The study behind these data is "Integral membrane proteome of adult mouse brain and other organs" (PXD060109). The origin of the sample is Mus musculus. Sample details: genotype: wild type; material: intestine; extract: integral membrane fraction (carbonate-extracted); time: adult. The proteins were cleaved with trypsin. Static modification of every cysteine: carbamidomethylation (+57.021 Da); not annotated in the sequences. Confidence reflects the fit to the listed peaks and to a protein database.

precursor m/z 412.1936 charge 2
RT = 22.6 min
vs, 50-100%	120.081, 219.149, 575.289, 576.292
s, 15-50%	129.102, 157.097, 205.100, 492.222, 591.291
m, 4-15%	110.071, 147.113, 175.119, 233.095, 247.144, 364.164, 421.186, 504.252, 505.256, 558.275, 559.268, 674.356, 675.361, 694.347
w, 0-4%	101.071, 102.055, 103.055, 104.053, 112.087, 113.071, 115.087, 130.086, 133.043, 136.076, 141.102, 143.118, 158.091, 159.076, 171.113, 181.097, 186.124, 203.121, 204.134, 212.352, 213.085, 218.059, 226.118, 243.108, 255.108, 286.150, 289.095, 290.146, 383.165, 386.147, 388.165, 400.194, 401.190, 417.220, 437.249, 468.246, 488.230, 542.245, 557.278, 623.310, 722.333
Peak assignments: 104.053 [imm M] | 129.102 [y(1)-18] | 130.086 [y(1)-17] | 133.043 [imm C(cam)] | 147.113 [y(1)] | 186.124 [y(2)-18] | 204.134 [y(2)] | 205.100 [a(2)] | 233.095 [b(2)] | 364.164 [y(3)] | 421.186 [y(4)] | 492.222 [y(5)] | 591.291 [y(6)] | 722.333 [y(7)]
Proposed peptides:
1. TMVAGCGK, confident
Modified residues: only the fixed ones | Source protein: CD151 antigen (Cd151, O35566) | Protein positions: 187-194 | Taxon: Mus musculus | Residues whose order the peaks leave open: none
Looks chimeric with: FVASNQR [z=2] - 175.119 [y(1)] | 247.144 [b(2)] | 417.220 [y(3)] | 504.252 [y(4)] | 575.289 [y(5)] | 674.356 [y(6)]